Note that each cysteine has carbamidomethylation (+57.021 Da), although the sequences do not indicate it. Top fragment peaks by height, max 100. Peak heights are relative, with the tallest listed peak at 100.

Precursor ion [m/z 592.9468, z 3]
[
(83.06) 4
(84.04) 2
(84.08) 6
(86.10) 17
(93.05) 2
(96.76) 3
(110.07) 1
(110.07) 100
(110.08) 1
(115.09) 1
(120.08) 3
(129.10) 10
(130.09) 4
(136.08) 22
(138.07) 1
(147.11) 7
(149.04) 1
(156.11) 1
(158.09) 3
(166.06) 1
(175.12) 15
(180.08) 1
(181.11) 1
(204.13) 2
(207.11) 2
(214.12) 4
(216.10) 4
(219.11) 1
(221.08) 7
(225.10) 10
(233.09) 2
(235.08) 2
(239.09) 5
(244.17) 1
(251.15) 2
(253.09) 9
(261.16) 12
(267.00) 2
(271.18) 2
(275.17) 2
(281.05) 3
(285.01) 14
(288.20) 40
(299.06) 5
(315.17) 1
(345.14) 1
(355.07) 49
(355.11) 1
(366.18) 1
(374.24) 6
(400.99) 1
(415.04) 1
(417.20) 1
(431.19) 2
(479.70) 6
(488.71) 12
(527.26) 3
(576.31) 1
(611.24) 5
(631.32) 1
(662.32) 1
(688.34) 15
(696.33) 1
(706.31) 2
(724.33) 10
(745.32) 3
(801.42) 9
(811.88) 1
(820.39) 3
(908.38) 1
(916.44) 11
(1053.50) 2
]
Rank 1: HSQEEIHDIGNNDLR
Est. probability: 99%
Modified residues: none
Elemental formula: C72H113N25O28
Error: -0.1 ppm
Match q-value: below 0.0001
From protein: GST N-terminal domain-containing protein (TRIADDRAFT_28706, B3S446)
Residues: 161-175
Neutral mass: 1775.819 Da
Fragment assignments: Imm-E-H2O = 84.04; Imm-L/I = 86.10; Imm-H = 110.07; y1-NH3+ = 158.09; y1+ = 175.12; SQ internal = 216.10; b2+ = 225.10; b4-NH3++ = 233.09; IH internal = 251.15; HD internal = 253.09; y2-NH3+ = 271.18; y2+ = 288.20; SQE internal = 345.14; IHD internal = 366.18; b7++ = 431.19; b8-H2O++ = 479.70; b8++ = 488.71; y9++ = 527.26; b5+ = 611.24; y5+ = 631.32; y6+ = 688.34; a6+ = 696.33; b6-H2O+ = 706.31; b6+ = 724.33; b13++ = 745.32; y7+ = 801.42; y14-NH3++ = 811.88; y14++ = 820.39; y8+ = 916.44; y9+ = 1053.50

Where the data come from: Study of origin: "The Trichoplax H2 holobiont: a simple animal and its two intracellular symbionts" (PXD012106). The origin of the sample is Trichoplax sp. H2. The sample: material: whole animals. Proteins were digested with trypsin. Mass spectrometer Q Exactive, fragmentation HCD.